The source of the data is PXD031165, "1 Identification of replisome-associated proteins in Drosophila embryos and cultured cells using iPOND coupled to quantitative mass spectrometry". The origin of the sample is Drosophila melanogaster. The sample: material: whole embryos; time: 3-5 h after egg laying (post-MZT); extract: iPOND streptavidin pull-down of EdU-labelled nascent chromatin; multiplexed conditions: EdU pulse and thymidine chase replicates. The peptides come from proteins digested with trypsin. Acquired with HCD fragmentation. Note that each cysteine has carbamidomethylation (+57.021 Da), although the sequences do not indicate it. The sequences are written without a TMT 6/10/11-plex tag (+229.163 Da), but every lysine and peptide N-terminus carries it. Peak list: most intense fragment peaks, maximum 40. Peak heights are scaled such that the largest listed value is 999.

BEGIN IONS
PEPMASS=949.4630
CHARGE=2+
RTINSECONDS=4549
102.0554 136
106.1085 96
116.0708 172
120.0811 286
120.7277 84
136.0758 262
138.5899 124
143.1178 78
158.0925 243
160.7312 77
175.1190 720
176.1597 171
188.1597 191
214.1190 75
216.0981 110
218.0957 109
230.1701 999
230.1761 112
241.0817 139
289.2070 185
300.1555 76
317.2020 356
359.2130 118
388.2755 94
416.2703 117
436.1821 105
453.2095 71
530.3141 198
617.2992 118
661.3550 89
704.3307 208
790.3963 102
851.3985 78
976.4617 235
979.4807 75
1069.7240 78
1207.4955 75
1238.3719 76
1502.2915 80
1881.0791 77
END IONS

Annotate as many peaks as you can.
immonium E = 102.0554 | immonium Y = 136.0758 | y1-NH3+ = 158.0925 | y1+ = 175.1190 | int(VN) = 214.1190 | cleaved tag = 230.1701 | a1+ = 289.2070 | int(EGL) = 300.1555 | b1+ = 317.2020 | a2+ = 388.2755 | b2+ = 416.2703 | y3-NH3+ = 436.1821 | y3+ = 453.2095 | b3+ = 530.3141 | b4+ = 661.3550 | b5+ = 790.3963 | b7+ = 976.4617 | y8+ = 979.4807

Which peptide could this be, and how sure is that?
SVNMEEGLVQEYDR
How sure: very high, 99%

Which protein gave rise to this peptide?
Structural maintenance of chromosomes protein (SMC1, Q9VCD8), residues 387 to 400.

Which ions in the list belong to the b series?
b1, b2, b3, b4, b5 and b7.

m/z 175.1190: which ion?
That peak, m/z 175.1190, is y1+: the last residue (R), charge 1+.

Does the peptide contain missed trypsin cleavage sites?
There are none.